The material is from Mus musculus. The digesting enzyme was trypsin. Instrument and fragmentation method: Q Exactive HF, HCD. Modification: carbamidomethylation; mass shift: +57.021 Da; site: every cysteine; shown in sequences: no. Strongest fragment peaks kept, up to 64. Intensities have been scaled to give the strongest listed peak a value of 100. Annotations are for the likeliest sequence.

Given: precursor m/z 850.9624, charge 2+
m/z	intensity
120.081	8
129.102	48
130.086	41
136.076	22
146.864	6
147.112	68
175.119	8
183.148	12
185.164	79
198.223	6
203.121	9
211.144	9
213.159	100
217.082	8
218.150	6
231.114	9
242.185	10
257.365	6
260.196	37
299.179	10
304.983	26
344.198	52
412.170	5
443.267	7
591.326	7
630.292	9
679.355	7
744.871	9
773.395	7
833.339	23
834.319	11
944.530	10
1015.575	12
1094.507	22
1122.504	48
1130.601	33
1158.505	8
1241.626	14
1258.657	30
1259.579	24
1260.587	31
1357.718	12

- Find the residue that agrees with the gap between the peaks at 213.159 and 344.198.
  A gap of 131.039 fits methionine (M), residue mass 131.040.

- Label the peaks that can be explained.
  147.112 y(1) +K; 260.196 y(2) +L; 944.530 y(8); 1015.575 y(9) +A; 1130.601 y(10) +D; 1258.657 y(11) +Q; 1357.718 y(12) +V; 213.159 b(2) +VI; 344.198 b(3) +M; 443.267 b(4) +V; 129.102 y(1)-H2O; 130.086 y(1)-NH3; 242.185 y(2)-H2O; 1241.626 y(11)-NH3; 185.164 a(2); 203.121 int. MV-CO; 231.114 int. MV

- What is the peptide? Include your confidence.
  {"VIMVQDAGKQEELLK": "99%"}